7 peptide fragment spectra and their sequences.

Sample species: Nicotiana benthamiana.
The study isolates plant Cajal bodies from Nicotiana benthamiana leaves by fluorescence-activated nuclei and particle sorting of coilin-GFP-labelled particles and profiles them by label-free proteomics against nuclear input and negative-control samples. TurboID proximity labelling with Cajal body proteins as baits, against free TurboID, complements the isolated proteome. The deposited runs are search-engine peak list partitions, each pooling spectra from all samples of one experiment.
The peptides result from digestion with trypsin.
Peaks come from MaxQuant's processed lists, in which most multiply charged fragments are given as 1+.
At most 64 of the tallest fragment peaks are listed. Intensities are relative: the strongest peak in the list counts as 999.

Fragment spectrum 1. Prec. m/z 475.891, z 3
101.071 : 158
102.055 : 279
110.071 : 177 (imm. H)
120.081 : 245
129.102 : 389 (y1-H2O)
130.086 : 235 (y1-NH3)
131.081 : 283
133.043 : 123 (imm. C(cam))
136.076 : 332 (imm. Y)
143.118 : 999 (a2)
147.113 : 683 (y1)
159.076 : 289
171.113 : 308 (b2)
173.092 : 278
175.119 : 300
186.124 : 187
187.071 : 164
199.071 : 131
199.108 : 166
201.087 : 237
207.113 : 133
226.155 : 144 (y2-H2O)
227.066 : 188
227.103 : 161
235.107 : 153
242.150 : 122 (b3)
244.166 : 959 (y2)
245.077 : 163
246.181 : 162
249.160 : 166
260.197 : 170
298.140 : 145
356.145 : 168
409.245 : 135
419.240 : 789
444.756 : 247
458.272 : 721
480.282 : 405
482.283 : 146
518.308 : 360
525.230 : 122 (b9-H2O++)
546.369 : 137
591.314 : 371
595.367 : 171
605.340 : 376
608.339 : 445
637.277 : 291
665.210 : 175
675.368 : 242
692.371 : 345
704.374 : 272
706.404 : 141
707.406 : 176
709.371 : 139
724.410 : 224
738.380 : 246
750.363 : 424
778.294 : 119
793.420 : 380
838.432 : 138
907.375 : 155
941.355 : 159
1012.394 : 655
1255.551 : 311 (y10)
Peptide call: GLAYLHDHC(cam)DPK (probable)

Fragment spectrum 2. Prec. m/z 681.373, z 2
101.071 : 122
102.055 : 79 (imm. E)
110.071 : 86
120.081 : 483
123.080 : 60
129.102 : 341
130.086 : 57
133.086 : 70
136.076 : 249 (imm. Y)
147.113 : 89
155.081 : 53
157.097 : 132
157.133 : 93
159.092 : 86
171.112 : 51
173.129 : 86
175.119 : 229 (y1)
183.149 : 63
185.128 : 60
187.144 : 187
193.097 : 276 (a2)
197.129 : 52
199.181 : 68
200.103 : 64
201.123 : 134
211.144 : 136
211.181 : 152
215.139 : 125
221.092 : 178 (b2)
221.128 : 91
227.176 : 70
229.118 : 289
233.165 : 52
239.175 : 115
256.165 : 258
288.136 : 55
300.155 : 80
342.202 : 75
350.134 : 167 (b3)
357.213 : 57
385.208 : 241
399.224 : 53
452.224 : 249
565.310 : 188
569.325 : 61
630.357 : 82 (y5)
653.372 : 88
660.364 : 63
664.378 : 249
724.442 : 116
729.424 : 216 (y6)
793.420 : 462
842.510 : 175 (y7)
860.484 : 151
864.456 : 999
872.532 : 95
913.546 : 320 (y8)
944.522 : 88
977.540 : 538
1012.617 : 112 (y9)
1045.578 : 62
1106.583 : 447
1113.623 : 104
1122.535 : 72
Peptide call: GYEVAIVDNLIR (confident)

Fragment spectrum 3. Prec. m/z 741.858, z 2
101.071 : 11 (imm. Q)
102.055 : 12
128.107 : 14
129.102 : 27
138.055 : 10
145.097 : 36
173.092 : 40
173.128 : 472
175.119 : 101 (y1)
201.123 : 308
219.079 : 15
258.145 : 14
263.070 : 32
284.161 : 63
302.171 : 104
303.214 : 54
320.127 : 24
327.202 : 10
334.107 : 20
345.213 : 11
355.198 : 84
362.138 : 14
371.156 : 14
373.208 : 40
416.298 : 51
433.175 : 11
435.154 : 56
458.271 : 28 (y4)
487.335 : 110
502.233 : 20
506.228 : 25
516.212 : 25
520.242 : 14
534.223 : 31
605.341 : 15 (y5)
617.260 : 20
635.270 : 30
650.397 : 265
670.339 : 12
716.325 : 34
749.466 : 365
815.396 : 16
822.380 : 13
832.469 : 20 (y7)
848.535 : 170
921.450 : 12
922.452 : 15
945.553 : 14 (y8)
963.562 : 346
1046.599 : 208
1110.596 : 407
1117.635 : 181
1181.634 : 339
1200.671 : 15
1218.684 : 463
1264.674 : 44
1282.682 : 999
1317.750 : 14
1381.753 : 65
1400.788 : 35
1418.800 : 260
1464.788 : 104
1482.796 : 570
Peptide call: M(ox)GM(ox)DALQVFPVSR (probable)

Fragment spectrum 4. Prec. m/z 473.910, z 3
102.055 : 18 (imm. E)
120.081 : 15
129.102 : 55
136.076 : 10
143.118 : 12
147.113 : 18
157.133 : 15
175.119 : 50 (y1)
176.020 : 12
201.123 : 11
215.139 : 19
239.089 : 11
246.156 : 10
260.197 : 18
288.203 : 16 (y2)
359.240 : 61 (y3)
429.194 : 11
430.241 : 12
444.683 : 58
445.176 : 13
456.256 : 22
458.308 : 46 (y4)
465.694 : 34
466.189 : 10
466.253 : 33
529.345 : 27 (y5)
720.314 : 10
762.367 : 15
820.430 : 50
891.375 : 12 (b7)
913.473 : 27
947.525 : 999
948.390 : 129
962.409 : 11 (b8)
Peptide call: LKEM(ox)EDEAVALR (probable)

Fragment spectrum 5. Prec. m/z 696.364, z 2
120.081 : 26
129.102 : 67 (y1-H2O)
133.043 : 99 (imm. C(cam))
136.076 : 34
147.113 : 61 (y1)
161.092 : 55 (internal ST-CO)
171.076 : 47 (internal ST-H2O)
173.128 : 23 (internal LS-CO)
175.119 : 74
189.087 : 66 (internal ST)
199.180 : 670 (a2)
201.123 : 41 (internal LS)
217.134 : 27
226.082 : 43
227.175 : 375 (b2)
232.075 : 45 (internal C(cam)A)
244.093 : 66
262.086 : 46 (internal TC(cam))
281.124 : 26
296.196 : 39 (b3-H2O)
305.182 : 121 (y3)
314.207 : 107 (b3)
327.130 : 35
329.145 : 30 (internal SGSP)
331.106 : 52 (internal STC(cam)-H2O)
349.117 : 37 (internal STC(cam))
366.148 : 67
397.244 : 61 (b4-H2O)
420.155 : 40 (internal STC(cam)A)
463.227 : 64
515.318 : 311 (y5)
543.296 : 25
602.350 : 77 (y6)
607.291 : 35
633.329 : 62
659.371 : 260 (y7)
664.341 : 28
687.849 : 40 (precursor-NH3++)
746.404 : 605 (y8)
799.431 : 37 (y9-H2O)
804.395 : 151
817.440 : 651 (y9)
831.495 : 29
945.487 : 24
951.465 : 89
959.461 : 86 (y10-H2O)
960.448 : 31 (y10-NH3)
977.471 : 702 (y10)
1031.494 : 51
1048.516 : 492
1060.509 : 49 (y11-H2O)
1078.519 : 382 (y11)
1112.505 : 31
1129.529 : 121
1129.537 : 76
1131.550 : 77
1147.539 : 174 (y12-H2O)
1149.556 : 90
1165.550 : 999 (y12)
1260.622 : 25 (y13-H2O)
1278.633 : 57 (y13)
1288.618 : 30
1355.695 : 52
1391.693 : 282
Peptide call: LLSTC(cam)ASGSPLGTK (confident)

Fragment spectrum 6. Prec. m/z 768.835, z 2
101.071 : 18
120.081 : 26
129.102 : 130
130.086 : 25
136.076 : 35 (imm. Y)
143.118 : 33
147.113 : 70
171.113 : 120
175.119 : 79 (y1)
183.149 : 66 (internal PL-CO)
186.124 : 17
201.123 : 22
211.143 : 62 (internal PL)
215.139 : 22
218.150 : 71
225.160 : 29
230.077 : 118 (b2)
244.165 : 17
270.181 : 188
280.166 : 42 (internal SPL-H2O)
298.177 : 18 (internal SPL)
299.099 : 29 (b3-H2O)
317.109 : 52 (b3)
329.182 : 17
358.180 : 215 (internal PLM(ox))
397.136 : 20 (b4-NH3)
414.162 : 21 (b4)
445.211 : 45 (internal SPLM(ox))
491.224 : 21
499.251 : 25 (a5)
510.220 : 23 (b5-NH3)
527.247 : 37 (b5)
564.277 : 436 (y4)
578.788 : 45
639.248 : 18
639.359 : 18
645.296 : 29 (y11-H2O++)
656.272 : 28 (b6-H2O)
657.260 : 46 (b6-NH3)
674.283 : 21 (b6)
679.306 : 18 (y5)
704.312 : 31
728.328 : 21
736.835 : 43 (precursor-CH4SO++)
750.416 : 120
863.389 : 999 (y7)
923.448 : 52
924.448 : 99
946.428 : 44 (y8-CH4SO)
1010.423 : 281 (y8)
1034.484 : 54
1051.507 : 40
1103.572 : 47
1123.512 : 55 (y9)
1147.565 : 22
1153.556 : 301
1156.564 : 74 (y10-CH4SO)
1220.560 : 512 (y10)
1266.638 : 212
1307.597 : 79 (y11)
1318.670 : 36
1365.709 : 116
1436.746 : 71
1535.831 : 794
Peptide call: DNSPLM(ox)PSDPYER (confident)

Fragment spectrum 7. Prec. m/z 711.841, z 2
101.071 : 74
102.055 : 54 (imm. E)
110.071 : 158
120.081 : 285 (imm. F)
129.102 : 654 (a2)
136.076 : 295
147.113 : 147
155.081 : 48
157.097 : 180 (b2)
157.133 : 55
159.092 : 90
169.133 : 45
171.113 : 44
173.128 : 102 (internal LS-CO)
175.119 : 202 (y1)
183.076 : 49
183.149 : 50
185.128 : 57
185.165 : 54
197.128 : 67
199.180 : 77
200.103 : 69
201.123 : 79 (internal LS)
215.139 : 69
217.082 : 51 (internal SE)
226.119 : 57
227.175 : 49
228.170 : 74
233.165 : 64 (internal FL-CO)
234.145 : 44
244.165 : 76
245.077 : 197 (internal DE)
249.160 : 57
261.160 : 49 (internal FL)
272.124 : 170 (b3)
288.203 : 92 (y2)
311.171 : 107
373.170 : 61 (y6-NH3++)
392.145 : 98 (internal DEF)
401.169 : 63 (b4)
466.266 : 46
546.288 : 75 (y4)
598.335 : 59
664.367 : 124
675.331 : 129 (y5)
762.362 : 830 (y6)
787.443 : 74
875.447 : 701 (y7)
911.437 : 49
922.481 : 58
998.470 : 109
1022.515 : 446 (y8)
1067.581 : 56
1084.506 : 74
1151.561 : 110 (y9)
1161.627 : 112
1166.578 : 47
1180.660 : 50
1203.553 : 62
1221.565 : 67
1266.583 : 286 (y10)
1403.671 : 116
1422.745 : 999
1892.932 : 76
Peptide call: GVDEFLSEEEIR (confident)